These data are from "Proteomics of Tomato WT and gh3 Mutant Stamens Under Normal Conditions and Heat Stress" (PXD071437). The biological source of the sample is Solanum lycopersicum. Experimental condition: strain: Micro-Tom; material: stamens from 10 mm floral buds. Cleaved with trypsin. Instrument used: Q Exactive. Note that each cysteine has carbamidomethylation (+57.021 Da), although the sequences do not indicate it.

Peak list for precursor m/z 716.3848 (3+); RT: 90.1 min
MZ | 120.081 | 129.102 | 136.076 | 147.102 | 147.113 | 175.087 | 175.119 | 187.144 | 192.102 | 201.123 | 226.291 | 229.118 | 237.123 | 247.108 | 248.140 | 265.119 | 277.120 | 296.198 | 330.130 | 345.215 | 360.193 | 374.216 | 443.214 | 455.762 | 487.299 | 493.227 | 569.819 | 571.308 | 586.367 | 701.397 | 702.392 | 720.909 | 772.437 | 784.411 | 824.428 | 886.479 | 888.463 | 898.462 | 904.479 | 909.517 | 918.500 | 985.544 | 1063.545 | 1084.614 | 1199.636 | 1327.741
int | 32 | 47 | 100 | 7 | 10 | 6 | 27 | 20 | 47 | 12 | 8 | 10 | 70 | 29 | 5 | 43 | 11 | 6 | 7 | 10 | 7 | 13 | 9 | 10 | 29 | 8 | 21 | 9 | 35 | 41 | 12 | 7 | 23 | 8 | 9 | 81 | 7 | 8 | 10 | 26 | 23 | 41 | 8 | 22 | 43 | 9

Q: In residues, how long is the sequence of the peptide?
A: Its length is 19 residues.

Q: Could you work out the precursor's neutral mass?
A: Using (m/z − 1.00728) × 3, the mass is 2146.133 Da.

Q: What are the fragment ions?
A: 136.08 Imm-Y, 175.12 y1, 201.12 internal LD-CO, 229.12 internal LD, 237.12 a2, 247.11 b2-H2O, 265.12 b2, 330.13 internal DVD, 360.19 b3-H2O, 374.22 y3, 443.21 internal LDVD, 487.30 y4, 493.23 b4, 586.37 y5, 701.40 y6, 720.91 y13²⁺, 772.44 y7, 886.48 y8, 985.54 y9, 1063.55 b9, 1084.61 y10, 1199.64 y11, 1327.74 y12

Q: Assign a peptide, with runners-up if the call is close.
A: YTLDVDLKDVVNADVLQAR
Certainty: near certain, 99%

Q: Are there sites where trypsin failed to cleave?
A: 1 altogether: after K8.